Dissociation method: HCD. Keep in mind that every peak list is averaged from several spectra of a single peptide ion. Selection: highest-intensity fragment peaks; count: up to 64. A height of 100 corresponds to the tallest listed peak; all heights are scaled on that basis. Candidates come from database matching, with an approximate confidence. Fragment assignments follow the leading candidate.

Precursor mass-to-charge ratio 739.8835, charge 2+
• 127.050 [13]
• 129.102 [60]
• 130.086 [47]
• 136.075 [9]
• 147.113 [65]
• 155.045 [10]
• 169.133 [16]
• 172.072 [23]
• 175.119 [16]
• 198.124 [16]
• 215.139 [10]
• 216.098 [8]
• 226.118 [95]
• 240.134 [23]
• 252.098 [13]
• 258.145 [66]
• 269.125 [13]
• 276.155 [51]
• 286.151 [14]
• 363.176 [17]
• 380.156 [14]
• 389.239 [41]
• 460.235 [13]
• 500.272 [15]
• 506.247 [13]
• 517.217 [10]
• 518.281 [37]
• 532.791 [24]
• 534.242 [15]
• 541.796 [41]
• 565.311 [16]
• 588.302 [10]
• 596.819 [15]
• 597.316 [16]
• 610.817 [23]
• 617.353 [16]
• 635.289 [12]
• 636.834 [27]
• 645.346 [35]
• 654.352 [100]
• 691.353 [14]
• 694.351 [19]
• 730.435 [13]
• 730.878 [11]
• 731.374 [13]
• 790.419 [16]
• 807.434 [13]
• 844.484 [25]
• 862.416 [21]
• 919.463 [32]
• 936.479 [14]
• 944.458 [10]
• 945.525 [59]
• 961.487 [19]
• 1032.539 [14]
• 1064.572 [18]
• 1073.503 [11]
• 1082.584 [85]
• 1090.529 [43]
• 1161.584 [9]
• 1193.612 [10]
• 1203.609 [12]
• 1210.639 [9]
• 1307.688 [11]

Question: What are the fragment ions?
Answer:
y1-H2O: 129.102
y1-NH3: 130.086
y1: 147.113
b2-NH3: 155.045
b2: 172.072
internal PQ-CO: 198.124
internal TN: 216.098
internal PQ: 226.118
b3-NH3: 252.098
y2-H2O: 258.145
b3: 269.125
y2: 276.155
internal PQH: 363.176
b4-NH3: 380.156
y3: 389.239
y4-H2O: 500.272
a5: 506.247
b5-NH3: 517.217
y4: 518.281
y9-H2O^2: 532.791
b5: 534.242
y9^2: 541.796
y10-H2O^2: 596.819
y10-NH3^2: 597.316
y5: 617.353
b6: 635.289
y11-H2O^2: 645.346
y11^2: 654.352
internal PQHTNL: 691.353
y6: 730.435
p-H2O^2: 730.878
p-NH3^2: 731.374
y7: 844.484
b8: 862.416
b9-NH3: 944.458
y8: 945.525
b9: 961.487
y9-H2O: 1064.572
b10-NH3: 1073.503
y9: 1082.584
b10: 1090.529
y10-NH3: 1193.612
b11: 1203.609
y10: 1210.639
y11: 1307.688

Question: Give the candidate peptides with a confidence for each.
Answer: {"GNPQHTNLVEIEK": "99%"}

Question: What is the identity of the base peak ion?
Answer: m/z 654.352 is labelled y11^2, which refers to the last 11 residues (PQHTNLVEIEK), charge 2+.

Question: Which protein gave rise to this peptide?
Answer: Putative dimethyl sulfoxide reductase chain YnfE (ynfE, P77374), residues 795 to 807.

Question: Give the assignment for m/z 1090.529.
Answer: For m/z 1090.529, the assignment is b10: the first 10 residues (GNPQHTNLVE), charge 1+.

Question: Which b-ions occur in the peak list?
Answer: b2, b3, b5, b6, b8, b9, b10 and b11.